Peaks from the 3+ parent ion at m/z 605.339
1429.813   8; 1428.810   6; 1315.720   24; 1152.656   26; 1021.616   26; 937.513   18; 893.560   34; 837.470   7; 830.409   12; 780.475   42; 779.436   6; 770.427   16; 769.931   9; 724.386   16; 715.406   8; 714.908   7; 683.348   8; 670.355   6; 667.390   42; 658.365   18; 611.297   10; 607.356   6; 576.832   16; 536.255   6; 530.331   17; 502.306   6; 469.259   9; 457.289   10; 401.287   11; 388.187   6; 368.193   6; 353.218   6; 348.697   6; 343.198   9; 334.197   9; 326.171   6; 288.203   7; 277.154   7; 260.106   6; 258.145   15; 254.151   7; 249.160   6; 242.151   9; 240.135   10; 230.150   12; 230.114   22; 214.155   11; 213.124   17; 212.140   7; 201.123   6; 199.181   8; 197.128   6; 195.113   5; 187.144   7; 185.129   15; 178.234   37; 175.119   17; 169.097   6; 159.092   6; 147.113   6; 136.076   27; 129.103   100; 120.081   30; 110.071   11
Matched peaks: 175.119 is y1+, 288.203 is y2+, 401.287 is y3+, 530.331 is y4+, 667.390 is y5+, 334.197 is y5++, 780.475 is y6+, 893.560 is y7+, 1021.616 is y8+, 1152.656 is y9+, 576.832 is y9++, 1315.720 is y10+, 658.365 is y10++, 1428.810 is y11+, 714.908 is y11++, 258.145 is b2+, 502.306 is y8-H2O++, 769.931 is y12-H2O++, 770.427 is y12-NH3++, 240.135 is b2-H2O+, 368.193 is b3-H2O+, 129.103 is a1+, 230.150 is a2+, 214.155 is int(QL-CO), 230.114 is int(TQ), 242.151 is int(QL), 249.160 is int(LY-CO), 260.106 is int(MQ), 277.154 is int(LY), 343.198 is int(TQL), 536.255 is int(QLYM), 110.071 is imm(H), 136.076 is imm(Y), 715.406 is y11++ iso1, 1429.813 is y11+ iso1
Sequence: [Carbamidomethyl]-VTQLYMQLLHEIIR
Confidence in the match: 65%
Also possible: -

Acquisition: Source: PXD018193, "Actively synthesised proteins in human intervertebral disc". organism=Homo sapiens. Recorded for this sample: material: nucleus pulposus; treatment: ex vivo explant culture with heavy arginine and lysine in hypoxia (1% oxygen); time: 7 days; medium: arginine- and lysine-free alpha-MEM with 10% dialysed FBS, Arg6 and Lys4. Enzyme: trypsin. Acquired on Orbitrap Fusion Lumos with HCD.